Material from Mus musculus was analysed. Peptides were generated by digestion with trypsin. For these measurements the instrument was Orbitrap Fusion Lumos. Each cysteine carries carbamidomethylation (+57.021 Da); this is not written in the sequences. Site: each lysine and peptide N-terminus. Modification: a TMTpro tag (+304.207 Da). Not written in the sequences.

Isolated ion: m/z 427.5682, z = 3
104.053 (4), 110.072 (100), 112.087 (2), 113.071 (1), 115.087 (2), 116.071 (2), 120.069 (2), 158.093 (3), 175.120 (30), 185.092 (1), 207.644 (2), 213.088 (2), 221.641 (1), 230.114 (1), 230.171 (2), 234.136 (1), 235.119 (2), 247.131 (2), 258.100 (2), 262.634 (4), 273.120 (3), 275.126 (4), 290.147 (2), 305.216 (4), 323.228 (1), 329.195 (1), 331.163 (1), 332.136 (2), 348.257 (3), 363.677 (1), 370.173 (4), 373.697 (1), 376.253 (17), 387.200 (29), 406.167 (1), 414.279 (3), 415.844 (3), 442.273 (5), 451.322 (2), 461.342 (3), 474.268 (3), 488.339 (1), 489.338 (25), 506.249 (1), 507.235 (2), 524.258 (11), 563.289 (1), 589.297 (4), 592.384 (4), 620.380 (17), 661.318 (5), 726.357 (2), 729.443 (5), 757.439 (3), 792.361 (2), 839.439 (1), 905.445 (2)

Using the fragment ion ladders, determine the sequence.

Precursor neutral mass is 1279.683 Da (m/z 427.5682, charge state 3+).

y ions in order from the C-terminus, measured from water plus a proton (19.018):
y1 175.120: +156.102 = R
y2 290.147: +115.027 = D
y3 387.200: +97.053 = P
y4 524.258: +137.058 = H
y5 661.318: +137.060 = H
y6 792.361: +131.043 = M
y7 905.445: +113.084 = L/I
Whole peptide (MH+) minus the last y ion: 375.25 = A with the terminal +304.21

Beginning at a proton (1.007), read the b ions from the N-terminus:
b1 376.253: +375.246 = A with the terminal +304.21
b2 489.338: +113.085 = L/I
b3 620.380: +131.042 = M
b4 757.439: +137.059 = H

The sequence assigned to this spectrum is ALMHHPDR, and its computed mass is 1279.678 Da. The steps do not tell L from I, so the letters chosen there are not shown by the ladders.

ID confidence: near certain, 99%
Peak assignments:
- imm. M, 104.053
- imm. H, 110.072
- imm. R-NH3, 112.087
- y1-NH3, 158.093
- y1, 175.120
- int PD-CO, 185.092
- int PD, 213.088
- int HP, 235.119
- int HH-CO, 247.131
- y4++, 262.634
- y2-NH3, 273.120
- int HH, 275.126
- y2, 290.147
- whole tag, 305.216
- y5++, 331.163
- a1, 348.257
- y3-NH3, 370.173
- b1, 376.253
- y3, 387.200
- int MHH, 406.167
- a2, 461.342
- b2, 489.338
- y4-H2O, 506.249
- y4-NH3, 507.235
- y4, 524.258
- a3, 592.384
- b3, 620.380
- y5, 661.318
- a4, 729.443
- b4, 757.439
- y6, 792.361
- y7, 905.445
Further peaks fit a co-eluting peptide: HIHDEGLR, 3+, precursor 427.57. Ions: y4 474.268, y5 589.297, y6 726.357, y7 839.439